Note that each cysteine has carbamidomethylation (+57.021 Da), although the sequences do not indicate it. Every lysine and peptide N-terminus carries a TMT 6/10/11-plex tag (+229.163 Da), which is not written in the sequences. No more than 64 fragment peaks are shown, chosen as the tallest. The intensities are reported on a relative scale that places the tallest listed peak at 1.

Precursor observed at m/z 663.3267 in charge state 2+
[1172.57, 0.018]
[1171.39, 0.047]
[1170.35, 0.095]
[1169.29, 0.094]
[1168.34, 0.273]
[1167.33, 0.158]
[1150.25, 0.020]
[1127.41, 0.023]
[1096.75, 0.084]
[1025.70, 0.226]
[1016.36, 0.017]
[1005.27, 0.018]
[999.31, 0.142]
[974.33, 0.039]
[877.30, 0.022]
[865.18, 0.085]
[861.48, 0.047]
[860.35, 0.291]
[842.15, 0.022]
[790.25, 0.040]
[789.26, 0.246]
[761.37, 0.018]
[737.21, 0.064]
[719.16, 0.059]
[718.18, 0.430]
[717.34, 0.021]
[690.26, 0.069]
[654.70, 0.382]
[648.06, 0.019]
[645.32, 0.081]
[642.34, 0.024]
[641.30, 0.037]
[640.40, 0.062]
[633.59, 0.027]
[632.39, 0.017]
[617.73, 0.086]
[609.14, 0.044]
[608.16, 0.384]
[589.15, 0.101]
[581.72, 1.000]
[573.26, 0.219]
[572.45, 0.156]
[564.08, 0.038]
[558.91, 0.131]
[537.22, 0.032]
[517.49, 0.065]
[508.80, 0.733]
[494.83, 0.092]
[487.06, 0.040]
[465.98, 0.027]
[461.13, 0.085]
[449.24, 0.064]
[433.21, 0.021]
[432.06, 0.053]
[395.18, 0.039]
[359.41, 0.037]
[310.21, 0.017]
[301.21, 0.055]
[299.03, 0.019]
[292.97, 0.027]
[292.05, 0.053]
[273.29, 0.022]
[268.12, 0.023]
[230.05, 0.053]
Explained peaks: y3 +RQY 465.98, y4 +A 537.22, y5 +A 608.16, y6 +E 737.21, y7 +Q 865.18, b1 +A 301.21, b2 +C 461.13, b3 +Q 589.15, b4 +E 718.18, b5 +A 789.26, b6 +A 860.35, b7 +R 1016.36, b7^2 508.80, y2-H2O 292.05, b7-NH3 999.31, b8-NH3 1127.41, a4 690.26, y5 M+1 609.14, b5 M+1 790.25, b6 M+1 861.48
Putative IDs: {"ACQEAARQY": "99%"}
Mods: only the fixed ones
Explained intensity: 42%
Bond coverage: 7 of 8
Protein: Mitochondrial intermembrane space cysteine motif-containing protein MIX17 (MIX17, Q03667)
Neutral mass: 1324.639 Da

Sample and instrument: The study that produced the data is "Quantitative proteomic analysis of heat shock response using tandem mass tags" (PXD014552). The sample material stems from Saccharomyces cerevisiae. The sample: run type: fraction series; method: TMT 2-plex, multinotch SPS-MS3, Orbitrap Fusion; fraction: fraction 8. Expect fragment mass errors of up to 0.5 m/z.